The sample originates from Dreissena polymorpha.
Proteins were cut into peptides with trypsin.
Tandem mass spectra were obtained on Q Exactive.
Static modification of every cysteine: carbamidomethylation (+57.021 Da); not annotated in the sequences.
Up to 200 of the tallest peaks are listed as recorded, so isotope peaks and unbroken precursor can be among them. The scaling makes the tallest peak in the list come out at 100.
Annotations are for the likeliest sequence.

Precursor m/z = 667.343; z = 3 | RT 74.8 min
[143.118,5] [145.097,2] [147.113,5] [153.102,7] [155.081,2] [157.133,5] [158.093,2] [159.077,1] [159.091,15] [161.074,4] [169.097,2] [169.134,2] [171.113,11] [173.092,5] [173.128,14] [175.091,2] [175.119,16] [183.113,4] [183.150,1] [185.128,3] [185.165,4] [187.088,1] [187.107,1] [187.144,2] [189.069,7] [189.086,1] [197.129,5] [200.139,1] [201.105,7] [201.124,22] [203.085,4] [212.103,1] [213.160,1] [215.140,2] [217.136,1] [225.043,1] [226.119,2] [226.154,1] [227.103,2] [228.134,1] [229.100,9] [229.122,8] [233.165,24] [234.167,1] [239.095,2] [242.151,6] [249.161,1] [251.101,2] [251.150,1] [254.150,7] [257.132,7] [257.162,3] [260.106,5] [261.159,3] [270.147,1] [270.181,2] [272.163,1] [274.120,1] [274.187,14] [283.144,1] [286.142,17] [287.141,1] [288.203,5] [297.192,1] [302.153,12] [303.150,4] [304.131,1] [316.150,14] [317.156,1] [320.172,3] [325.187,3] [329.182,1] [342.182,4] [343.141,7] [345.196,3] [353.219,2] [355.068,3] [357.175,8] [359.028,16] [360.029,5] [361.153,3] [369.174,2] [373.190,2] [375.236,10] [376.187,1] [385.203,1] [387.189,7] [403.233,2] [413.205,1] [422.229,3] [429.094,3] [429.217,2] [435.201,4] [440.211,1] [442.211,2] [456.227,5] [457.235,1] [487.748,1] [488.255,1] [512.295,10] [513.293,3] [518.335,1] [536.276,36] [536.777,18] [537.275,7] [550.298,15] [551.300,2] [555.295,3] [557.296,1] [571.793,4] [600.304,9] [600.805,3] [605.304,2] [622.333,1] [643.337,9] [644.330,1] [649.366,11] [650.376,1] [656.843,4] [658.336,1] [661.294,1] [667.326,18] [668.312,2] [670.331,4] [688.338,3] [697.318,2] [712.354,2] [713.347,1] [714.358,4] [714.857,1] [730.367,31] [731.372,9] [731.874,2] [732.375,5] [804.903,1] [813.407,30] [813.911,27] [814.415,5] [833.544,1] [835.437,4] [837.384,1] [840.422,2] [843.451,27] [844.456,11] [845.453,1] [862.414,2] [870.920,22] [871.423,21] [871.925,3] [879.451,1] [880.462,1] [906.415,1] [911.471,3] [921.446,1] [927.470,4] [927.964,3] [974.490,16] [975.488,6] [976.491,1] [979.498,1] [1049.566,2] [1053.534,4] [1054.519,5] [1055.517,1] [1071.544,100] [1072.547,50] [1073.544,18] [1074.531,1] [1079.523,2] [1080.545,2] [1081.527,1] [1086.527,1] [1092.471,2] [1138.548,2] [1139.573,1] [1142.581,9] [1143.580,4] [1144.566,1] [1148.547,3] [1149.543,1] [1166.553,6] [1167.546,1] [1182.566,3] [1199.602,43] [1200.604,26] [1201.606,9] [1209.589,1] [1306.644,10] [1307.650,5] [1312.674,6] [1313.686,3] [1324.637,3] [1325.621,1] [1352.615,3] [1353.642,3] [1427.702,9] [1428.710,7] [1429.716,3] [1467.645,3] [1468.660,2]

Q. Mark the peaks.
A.
1071.54,y9+
1072.55,y9+ isotope
1199.60,y11+
536.28,y9++
730.37,y6+
843.45,y7+
1200.60,y11+ isotope
201.12,internal TV
1073.54,y9+ 2nd isotope
536.78,y9++ isotope
286.14,internal DIG
974.49,y8+
175.12,y1+
173.13,internal TV-CO
316.15,internal TVD
302.15,b3+
844.46,y7+ isotope
171.11,b2+
512.30,y4+
375.24,y3+
1201.61,y11+ 2nd isotope
1142.58,y10+
643.34,y5+
1427.70,y13+
731.37,y6+ isotope
600.30,y11++
229.10,internal PM
357.18,y6-NH3++
189.07,internal GM
537.28,y9++ 2nd isotope
254.15,internal ATV-H2O
387.19,internal ATVD
1428.71,y13+ isotope
153.10,b2-H2O+
201.11,internal PM-CO
975.49,y8+ isotope
242.15,internal IGA
260.11,internal GMA
456.23,b5-H2O+
143.12,a2+
1054.52,y9-NH3+
173.09,internal AT
732.38,y6+ 2nd isotope
288.20,y2+
1143.58,y10+ isotope
203.09,internal MA
1053.53,y9-H2O+
161.07,internal GM-CO
183.11,internal TV-H2O
342.18,internal PML
656.84,y12++
571.79,y10++
714.36,y13++
555.30,b6-H2O+
911.47,b10-H2O+
1182.57,y11-NH3+
422.23,y7++
513.29,y4+ isotope
688.34,b7+
1429.72,y13+ 2nd isotope
600.81,y11++ isotope
345.20,a4+
361.15,internal GMAT
429.22,internal PMLS
175.09,internal MA-CO
840.42,b9-H2O+
373.19,b4+
155.08,internal AT-H2O
226.12,internal GAP
158.09,y1-NH3+
712.35,y6-H2O+
145.10,internal AT-CO
697.32,internal PMLSMH
169.10,internal AP
976.49,y8+ 2nd isotope
714.86,y13++ isotope
713.35,y6-NH3+
845.45,y7+ 2nd isotope
487.75,y8++
1055.52,y9-NH3+ isotope
272.16,internal ATV
304.13,internal MAT
317.16,internal TVD isotope

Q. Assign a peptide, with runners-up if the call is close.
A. LGMATVDIGAPMLSMHSIR (prob. 99%)

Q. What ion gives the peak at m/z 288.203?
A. For m/z 288.203, the assignment is y2+: the last 2 residues (IR), charge 1+.

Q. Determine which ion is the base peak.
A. The signal at m/z 1071.544 corresponds to y9+, namely the last 9 residues (PMLSMHSIR), charge 1+.

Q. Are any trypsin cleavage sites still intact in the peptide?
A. None were missed.

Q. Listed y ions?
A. y1, y2, y3, y4, y5, y6, y7, y8, y9, y10, y11, y12 and y13.